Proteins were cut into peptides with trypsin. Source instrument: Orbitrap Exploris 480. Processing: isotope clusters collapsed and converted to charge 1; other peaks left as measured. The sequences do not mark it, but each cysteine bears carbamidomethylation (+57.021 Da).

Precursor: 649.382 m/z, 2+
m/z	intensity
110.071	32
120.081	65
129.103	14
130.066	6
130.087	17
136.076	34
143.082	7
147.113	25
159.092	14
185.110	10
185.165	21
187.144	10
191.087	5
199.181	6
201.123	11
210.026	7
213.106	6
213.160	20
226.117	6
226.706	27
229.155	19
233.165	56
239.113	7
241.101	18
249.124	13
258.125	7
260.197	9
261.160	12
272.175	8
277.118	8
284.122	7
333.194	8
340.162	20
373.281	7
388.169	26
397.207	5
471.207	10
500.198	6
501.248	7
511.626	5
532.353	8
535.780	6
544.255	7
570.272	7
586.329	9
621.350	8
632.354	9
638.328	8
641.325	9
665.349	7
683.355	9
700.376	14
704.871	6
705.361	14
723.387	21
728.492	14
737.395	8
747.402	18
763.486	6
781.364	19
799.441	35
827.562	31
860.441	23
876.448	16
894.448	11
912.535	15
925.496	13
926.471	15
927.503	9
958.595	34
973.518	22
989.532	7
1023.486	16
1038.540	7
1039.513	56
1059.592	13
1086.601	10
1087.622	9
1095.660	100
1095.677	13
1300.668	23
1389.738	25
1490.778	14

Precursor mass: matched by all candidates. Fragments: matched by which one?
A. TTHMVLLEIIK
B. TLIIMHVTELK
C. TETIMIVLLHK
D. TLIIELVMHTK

Which one? A, TTHMVLLEIIK. The b and y ions that match come to 11 for A, 2 for B, 1 for C and 1 for D.

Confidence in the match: 99%
Fragment annotation:
  110.071 imm H
  129.103 y1-H2O
  130.087 y1-NH3
  147.113 y1
  260.197 y2
  340.162 b3
  373.281 y3
  471.207 b4
  570.272 b5
  665.349 b6-H2O
  683.355 b6
  728.492 y6
  827.562 y7
  958.595 y8
  1095.660 y9